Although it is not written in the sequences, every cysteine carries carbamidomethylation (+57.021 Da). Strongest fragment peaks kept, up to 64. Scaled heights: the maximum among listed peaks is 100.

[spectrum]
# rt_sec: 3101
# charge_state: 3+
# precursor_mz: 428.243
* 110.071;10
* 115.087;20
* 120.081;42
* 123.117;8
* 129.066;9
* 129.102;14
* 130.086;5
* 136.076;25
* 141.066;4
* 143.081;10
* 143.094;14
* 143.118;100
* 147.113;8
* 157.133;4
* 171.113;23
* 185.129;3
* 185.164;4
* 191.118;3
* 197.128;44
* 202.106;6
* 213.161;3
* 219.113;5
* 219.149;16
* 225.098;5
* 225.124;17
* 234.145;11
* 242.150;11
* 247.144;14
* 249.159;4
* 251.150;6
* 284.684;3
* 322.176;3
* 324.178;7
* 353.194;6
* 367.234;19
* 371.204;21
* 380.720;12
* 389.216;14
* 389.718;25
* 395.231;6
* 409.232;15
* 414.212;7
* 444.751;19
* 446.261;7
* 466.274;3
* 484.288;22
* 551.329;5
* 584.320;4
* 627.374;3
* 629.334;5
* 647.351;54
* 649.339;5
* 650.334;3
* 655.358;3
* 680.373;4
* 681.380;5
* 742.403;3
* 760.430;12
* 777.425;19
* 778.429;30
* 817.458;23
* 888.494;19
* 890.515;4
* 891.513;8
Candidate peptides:
1. (-18.01)-ELGIAGLYLHSK (leaning)
Observed mass: 1281.707 Da
Assigned peaks:
147.113 y1 +K
234.145 y2 +S
371.204 y3 +H
484.288 y4 +L
647.351 y5 +Y
324.178 y5²⁺
760.430 y6 +L
380.720 y6²⁺
817.458 y7 +G
409.232 y7²⁺
888.494 y8 +A
444.751 y8²⁺
225.124 b2 +(-18.01)-EL
395.231 b4 +GI
129.102 y1-H2O
130.086 y1-NH3
353.194 y3-H2O
466.274 y4-H2O
197.128 a2
367.234 a4
129.066 internal AG
143.118 internal LG-CO
157.133 internal IA-CO
171.113 internal LG
185.129 internal IA
225.098 internal HS
242.150 internal GIA
251.150 internal LH
414.212 internal YLH
110.071 H immonium
136.076 Y immonium

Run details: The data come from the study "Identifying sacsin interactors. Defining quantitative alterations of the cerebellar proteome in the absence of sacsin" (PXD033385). Organisms in this study: Homo sapiens and Mus musculus. Conditions of this sample: strain: C57BL/6; material: cerebellum; genotype: Sacs knockout; extract: whole tissue lysate (8 M urea); method: Orbitrap Exploris 480. For digestion, trypsin was used. Fragmentation = HCD.